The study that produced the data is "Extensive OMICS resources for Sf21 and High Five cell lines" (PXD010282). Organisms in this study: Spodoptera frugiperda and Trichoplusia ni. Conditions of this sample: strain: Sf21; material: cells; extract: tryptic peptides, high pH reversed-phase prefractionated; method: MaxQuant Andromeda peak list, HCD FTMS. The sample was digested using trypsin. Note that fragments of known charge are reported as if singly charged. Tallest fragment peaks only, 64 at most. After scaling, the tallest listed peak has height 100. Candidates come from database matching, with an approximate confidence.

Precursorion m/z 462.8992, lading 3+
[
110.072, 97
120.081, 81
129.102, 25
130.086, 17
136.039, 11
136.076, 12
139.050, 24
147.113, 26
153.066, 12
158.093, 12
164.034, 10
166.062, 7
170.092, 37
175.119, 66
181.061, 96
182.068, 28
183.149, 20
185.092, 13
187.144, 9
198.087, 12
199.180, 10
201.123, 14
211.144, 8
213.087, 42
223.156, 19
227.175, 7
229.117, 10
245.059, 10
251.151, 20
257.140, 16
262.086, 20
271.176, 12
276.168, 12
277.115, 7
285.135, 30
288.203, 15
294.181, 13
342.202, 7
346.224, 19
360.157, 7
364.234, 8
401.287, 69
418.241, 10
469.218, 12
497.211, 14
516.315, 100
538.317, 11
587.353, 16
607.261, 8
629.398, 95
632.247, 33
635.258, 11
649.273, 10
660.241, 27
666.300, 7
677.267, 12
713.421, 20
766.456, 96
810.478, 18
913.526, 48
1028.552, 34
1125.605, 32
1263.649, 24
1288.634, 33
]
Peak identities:
mz,ion
110.072,immonium H
120.081,immonium F
158.093,y1-NH3
175.119,y1
185.092,internal PD-CO
198.087,b2-CH4SO
199.180,internal LL-CO
201.123,internal ID-CO
213.087,internal PD
223.156,internal HI-CO
227.175,internal LL
229.117,internal ID
245.059,b2-NH3
251.151,internal HI
257.140,internal FH-CO
262.086,b2
271.176,y2-NH3
285.135,internal FH
288.203,y2
342.202,internal IDL
360.157,internal PDF
401.287,y3
497.211,internal PDFH
516.315,y4
629.398,y5
766.456,y6
913.526,y7
1028.552,y8
1125.605,y9
Plausible peptides:
* NM[+15.9949]PDFHIDLLR - 99%
PTMs: oxidation on M2 | Formula: C61H95N17O18S | Monoisotopic mass: 1385.6762 Da | Precursor error: -0.3 ppm | Order not fixed by the main ion series: N1-M2